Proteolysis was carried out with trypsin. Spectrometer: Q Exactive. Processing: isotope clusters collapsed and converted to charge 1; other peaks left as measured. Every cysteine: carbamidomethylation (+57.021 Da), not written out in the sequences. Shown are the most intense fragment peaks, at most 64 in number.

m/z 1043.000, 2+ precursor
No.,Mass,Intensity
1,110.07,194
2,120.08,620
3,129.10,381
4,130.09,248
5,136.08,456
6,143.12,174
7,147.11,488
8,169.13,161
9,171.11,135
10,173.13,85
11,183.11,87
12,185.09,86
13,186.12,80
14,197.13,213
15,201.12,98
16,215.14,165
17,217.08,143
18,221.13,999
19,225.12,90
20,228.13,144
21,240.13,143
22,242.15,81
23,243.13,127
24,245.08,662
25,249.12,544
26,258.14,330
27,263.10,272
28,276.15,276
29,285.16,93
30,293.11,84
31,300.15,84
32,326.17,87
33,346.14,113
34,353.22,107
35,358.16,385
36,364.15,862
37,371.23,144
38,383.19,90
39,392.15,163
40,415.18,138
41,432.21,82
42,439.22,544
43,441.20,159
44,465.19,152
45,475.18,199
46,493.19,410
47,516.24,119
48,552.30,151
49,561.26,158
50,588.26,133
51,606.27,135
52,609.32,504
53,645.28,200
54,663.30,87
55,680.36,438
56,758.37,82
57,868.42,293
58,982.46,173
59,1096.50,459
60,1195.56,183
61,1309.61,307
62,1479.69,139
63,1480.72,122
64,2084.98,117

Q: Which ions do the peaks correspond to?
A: y1 147.11, y2 276.15, y3 439.22, y4 552.30, y5 609.32, y6 680.36, y8 868.42, y9 982.46, y10 1096.50, y11 1195.56, y12 1309.61, b2 249.12, b3 364.15, b4 493.19, b5 606.27, b6 663.30, y1-18 129.10, y1-17 130.09, y2-18 258.14, b3-18 346.14, b4-18 475.18, b5-18 588.26, b6-18 645.28, b7-18 758.37, a2 221.13, a4 465.19, p 2084.98, internal LG-28 143.12, internal LG 171.11, internal EL-28 215.14, internal DE-28 217.08, internal EL-18 225.12, internal IN 228.13, internal AGL 242.15, internal EL 243.13, internal DE 245.08, internal FD 263.10, internal GIN 285.16, internal YE 293.11, internal ELG 300.15, internal DEL 358.16, internal FDE 392.15, internal DELG 415.18, Imm-F 120.08, Imm-Y 136.08

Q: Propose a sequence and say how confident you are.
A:
1) TFDELGINVNNGMAGLYEK (0.99)

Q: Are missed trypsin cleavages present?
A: None were missed.

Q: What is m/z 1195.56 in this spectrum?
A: That's y11 at m/z 1195.56, in other words the last 11 residues (VNNGMAGLYEK), charge 1+.

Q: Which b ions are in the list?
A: b2, b3, b4, b5 and b6.

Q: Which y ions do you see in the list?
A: y1, y2, y3, y4, y5, y6, y8, y9, y10, y11 and y12.